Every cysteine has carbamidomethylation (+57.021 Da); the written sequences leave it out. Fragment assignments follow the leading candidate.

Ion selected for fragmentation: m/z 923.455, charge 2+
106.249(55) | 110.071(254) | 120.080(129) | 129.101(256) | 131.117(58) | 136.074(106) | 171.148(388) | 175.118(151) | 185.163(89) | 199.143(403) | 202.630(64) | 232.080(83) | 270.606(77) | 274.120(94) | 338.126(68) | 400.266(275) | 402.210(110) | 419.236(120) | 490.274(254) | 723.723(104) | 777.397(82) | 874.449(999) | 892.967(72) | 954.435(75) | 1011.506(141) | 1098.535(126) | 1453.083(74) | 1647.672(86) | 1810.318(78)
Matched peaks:
| m/z | ion |
|---|---|
| 175.118 | y1 +R |
| 419.236 | y3 +PF |
| 490.274 | y4 +A |
| 777.397 | y6 +TW |
| 874.449 | y7 +P |
| 1011.506 | y8 +H |
| 1098.535 | y9 +S |
| 199.143 | b2 +VV |
| 402.210 | y3-NH3 |
| 954.435 | b8-H2O |
| 171.148 | a2 |
| 274.120 | internal-IC |
| 110.071 | immonium H |
| 120.080 | immonium F |
Suggested sequence: VVICEFSHPTWAPFR
Assignment confidence: 0.99
Modifications: only the fixed ones
Matched intensity: 68%
Bonds covered: 8 of 14
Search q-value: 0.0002
Protein's organism: Streptomyces coelicolor

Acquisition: The sample originates from Streptomyces coelicolor A3(2). Protein digestion was performed with trypsin. Instrument: Q Exactive, HCD.